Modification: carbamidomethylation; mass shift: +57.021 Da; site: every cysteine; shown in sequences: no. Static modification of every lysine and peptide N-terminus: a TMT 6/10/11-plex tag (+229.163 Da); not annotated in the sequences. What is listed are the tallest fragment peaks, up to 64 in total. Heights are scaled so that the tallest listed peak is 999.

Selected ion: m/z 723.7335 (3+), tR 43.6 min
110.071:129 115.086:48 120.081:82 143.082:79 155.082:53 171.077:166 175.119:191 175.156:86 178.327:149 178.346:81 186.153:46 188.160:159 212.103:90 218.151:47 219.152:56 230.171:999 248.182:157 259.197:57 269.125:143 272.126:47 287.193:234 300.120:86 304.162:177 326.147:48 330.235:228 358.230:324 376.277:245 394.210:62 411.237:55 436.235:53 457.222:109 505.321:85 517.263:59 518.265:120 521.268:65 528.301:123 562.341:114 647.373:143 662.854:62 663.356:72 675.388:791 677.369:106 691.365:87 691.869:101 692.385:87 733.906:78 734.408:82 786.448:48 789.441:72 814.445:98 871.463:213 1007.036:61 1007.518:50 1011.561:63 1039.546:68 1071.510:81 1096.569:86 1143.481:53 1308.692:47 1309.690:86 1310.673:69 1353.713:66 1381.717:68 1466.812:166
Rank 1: GAP[Oxidation]GFRGPAGPNGIP[Oxidation]GEK
Probability: 75%
Close rivals: none
Explained peaks: y1+ +K at 376.277 | y2+ +E at 505.321 | y3+ +G at 562.341 | y4+ +P[Oxidation] at 675.388 | b1+ +G at 287.193 | b2+ +A at 358.230 | b4+ +P[Oxidation]G at 528.301 | b12++ at 662.854 | b13+ +G at 1381.717 | b13++ at 691.365 | b6-NH3+ at 814.445 | b7-NH3+ at 871.463 | b7-NH3++ at 436.235 | b10-NH3+ at 1096.569 | a1+ at 259.197 | a2+ at 330.235 | internal-GPN at 269.125 | internal-P[Oxidation]GE at 300.120 | internal-GPNG at 326.147 | Imm-F at 120.081 | tag ion at 230.171 | b12++ 13C at 663.356 | b13++ 13C at 691.869

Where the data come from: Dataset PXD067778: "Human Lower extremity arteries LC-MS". This sample is of Homo sapiens origin. Experimental condition: material: lower extremity artery. Proteolysis was carried out with trypsin. These are HCD spectra acquired on TripleTOF 5600.